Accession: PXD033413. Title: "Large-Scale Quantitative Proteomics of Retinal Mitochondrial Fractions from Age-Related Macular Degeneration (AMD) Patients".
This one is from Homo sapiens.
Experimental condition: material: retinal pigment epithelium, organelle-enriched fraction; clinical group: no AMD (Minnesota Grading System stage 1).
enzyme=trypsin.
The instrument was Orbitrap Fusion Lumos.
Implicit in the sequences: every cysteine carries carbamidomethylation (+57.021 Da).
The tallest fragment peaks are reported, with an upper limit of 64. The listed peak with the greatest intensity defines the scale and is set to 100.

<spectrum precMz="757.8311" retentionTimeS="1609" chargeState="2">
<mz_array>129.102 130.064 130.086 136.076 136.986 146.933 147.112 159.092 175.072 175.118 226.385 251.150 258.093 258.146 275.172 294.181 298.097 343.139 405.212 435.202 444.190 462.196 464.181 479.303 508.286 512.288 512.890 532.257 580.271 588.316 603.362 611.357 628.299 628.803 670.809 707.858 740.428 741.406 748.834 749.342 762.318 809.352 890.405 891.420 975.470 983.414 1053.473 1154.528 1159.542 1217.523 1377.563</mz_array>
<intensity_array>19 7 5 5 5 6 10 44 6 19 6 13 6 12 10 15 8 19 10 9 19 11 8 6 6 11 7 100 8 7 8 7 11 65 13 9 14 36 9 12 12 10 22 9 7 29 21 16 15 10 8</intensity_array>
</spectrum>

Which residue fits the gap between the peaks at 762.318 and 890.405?
A residue mass of 128.095, that of lysine (K), matches the observed gap of 128.087.

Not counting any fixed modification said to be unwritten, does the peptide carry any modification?
None to report.

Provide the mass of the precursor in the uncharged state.
Taking the proton mass 1.00728 off the m/z and then multiplying by 2 gives 1513.648 Da.

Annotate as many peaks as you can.
147.112 (y1) | 275.172 (y2) | 435.202 (y3) | 532.257 (y4) | 762.318 (y6) | 890.405 (y7) | 1053.473 (y8) | 1154.528 (y9) | 670.809 (y10^2) | 175.072 (b2) | 462.196 (b4) | 983.414 (b8) | 129.102 (y1-H2O) | 130.086 (y1-NH3) | 258.146 (y2-NH3) | 343.139 (b3-H2O) | 444.190 (b4-H2O) | 748.834 (p-H2O^2) | 258.093 (int PC) | 136.076 (immonium Y) | 159.092 (immonium W) | 749.342 (p-H2O^2 13C)

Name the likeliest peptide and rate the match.
SSWTYKDDPCQK
Confidence: confident, 99%